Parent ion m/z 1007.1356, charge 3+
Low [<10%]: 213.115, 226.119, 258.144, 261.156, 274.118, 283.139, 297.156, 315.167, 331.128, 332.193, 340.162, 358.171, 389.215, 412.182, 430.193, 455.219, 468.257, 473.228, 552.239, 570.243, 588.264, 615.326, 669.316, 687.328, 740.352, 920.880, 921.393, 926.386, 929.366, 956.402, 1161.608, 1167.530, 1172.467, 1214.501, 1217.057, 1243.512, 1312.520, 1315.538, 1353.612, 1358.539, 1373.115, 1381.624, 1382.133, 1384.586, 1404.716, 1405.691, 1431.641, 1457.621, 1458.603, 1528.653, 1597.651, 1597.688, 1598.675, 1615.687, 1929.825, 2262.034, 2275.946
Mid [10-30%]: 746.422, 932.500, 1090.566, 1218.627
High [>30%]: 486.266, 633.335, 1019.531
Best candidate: SAVGGTDVAGSHGSGSGSGSWGAASWLFPGAGGK
Confidence in the match: 0.99
Other contenders: none
Formula: C130H191N39O45; Theoretical neutral mass: 3018.3856 Da; Protein match: BTB domain-containing protein (SMACR_07310, A0A8S8ZHR1); Organism: Sordaria macrospora; Observed mass: 3018.385 Da; Order not shown by the fragments: S1-V3, G5-T6, G10-G17, S18-G19, G32-K34
Peak annotations:
486.266 → y6
633.335 → y7
1019.531 → y10
1218.627 → y13
1090.566 → y11
746.422 → y8
932.500 → y9
1161.608 → y12
261.156 → y3
1382.133 → y31²⁺+i
389.215 → y5
570.243 → b7-H2O
1929.825 → b23
274.118 → internal SW
332.193 → y4
1615.687 → b20
258.144 → b3
1381.624 → y31²⁺
1404.716 → y14
1384.586 → b17
455.219 → b6-H2O
687.328 → b8
331.128 → internal GGTD
588.264 → b7
669.316 → b8-H2O
283.139 → internal PGAG
956.402 → b23-H2O²⁺
2262.034 → y25
226.119 → internal PGA
1528.653 → b19
1373.115 → y31-NH3²⁺
297.156 → b4-H2O
315.167 → b4
340.162 → internal PGAGG
1597.688 → b20-H2O
740.352 → b9-H2O
473.228 → b6
920.880 → b22-H2O²⁺

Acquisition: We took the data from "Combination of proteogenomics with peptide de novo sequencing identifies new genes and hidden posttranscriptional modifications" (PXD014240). The analysed material came from Sordaria macrospora. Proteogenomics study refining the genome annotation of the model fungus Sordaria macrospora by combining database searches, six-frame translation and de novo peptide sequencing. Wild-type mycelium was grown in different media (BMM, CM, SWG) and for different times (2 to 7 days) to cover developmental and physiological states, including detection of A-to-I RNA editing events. Experimental condition: strain: R19027 (wild type); genotype: wild type; genome: PRJNA391581; material: mycelium; time: 7 days; medium: BMM liquid medium; method: trypsin digestion, pH 8. The digesting enzyme was trypsin.